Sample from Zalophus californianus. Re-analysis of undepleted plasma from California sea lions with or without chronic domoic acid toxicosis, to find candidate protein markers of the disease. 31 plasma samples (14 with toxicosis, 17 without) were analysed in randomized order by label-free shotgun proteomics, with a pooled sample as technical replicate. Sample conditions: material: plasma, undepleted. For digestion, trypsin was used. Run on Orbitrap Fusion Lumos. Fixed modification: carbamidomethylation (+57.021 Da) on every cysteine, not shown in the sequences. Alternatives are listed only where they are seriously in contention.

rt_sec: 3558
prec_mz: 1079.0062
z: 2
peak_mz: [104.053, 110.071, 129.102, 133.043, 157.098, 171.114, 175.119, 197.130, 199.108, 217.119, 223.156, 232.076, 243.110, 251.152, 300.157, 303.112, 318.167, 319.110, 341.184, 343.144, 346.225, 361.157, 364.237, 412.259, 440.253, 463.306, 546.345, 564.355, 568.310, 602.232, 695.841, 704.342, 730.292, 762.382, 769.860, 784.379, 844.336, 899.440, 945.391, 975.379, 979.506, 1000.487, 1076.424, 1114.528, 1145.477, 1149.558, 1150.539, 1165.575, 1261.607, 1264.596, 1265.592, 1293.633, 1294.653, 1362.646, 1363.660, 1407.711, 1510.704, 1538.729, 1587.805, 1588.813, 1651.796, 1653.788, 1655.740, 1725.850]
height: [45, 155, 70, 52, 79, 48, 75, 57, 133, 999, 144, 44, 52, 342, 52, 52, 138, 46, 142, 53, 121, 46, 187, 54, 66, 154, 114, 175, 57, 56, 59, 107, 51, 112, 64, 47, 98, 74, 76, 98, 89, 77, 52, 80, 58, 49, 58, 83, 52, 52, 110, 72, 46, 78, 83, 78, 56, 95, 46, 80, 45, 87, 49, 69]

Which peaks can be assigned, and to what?
217.119,y2
318.167,y3
251.152,b2
364.237,b3
463.306,b4
564.355,b5
979.506,b9
1165.575,b11
1293.633,b12
704.342,b13²⁺
1538.729,b14
769.860,b14²⁺
1651.796,b15
199.108,y2-H2O
300.157,y3-H2O
346.225,b3-H2O
546.345,b5-H2O
223.156,a2
171.114,internal-IG
243.110,internal-QN
319.110,internal-TGC
104.053,immonium M
110.071,immonium H
133.043,immonium C(cam)

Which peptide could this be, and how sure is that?
1. HLIVTPTGCGEQNMIGMTPT | 0.99

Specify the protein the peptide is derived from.
Complement C3 (C3, A0A6J2C6Z1), residues 1001 to 1020.

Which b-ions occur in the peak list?
b2, b3, b4, b5, b9, b11, b12, b13, b14 and b15.

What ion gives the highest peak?
The ion observed at m/z 217.119 is y2. It represents the last 2 residues (PT), charge 1+.

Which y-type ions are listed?
y2 and y3.